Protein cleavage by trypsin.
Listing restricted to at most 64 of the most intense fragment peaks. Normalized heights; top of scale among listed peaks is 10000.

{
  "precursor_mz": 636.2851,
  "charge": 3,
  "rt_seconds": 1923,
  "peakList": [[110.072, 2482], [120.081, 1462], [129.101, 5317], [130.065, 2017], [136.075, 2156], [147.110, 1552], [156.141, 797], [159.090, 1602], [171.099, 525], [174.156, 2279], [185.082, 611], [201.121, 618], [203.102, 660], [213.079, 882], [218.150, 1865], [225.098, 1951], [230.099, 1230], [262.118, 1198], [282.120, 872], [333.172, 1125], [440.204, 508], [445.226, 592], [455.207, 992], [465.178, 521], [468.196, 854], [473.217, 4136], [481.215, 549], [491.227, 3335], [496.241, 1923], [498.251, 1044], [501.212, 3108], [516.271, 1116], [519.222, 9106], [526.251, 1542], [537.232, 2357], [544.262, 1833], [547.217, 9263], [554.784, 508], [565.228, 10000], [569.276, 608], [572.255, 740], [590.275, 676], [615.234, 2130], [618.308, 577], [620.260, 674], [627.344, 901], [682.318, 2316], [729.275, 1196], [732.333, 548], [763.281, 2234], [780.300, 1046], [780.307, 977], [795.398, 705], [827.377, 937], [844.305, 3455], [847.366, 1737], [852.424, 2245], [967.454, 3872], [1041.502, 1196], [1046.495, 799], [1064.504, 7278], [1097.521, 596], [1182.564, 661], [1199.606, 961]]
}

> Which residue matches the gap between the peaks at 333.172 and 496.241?
gap=163.069; residue=tyrosine (Y); residue mass=163.063

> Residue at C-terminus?
K, that is, lysine.

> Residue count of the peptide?
Residues: 16.

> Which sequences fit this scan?
SHGWM[Oxidation]NDPNGLWYDAK (fairly high, 90%)

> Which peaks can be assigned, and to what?
imm H (110.072) | y1-H2O (129.101) | imm Y (136.075) | imm W (159.090) | y2-NH3 (201.121) | y2 (218.150) | b2 (225.098) | b3 (282.120) | y3 (333.172) | a4 (440.204) | int. WYD (465.178) | b4 (468.196) | y4 (496.241) | b5 (615.234) | y5 (682.318) | b6 (729.275) | b7-CH4SO (780.307) | y6 (795.398) | b7 (844.305) | y7 (852.424) | y9-NH3 (1046.495)

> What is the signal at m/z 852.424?
The m/z 852.424 peak is y7, meaning the last 7 residues (GLWYDAK), charge 1+.